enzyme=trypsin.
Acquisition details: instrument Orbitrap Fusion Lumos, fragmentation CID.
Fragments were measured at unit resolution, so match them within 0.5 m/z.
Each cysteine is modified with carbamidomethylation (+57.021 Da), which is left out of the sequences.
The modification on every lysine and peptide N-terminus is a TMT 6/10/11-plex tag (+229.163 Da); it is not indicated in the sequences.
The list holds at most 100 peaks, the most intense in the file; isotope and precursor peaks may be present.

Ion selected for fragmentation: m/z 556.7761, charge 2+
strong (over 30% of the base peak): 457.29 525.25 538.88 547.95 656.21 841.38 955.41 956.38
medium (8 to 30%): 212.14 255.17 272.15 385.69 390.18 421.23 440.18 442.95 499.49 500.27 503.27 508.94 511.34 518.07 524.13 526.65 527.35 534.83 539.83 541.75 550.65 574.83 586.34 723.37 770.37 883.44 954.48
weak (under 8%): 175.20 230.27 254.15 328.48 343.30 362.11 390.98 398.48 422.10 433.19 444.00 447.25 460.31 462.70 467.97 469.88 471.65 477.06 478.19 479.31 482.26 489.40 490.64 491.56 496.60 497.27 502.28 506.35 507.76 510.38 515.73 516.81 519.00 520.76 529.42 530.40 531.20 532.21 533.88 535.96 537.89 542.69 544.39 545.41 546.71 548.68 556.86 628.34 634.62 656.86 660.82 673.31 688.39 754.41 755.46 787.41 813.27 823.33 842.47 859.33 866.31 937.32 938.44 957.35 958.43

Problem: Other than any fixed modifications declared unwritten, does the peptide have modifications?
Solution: Negative.

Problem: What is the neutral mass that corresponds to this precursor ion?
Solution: It comes to 1111.538 Da, via (m/z − 1.00728) × 2.

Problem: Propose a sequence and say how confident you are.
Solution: CHENAPR [near certain, 99%]

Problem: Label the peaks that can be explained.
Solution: 175.20 y1 +R | 272.15 y2 +P | 343.30 y3 +A | 457.29 y4 +N | 586.34 y5 +E | 723.37 y6 +H | 390.18 b1 +C | 527.35 b2 +H | 656.21 b3 +E | 770.37 b4 +N | 385.69 b4++ | 841.38 b5 +A | 421.23 b5++ | 938.44 b6 +P | 254.15 y2-H2O | 255.17 y2-NH3 | 823.33 b5-H2O | 628.34 a3 | 547.95 precursor-H2O++ | 842.47 b5 13C

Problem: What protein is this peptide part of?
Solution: Phosphatidylinositol 5-phosphate 4-kinase type-2 alpha (Pip4k2a, Q9R0I8), residues 343 to 349 (shared; other genes: 1).

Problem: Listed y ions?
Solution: y1, y2, y3, y4, y5 and y6.

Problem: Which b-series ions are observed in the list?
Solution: b1, b2, b3, b4, b5 and b6.

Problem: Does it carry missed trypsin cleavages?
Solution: None.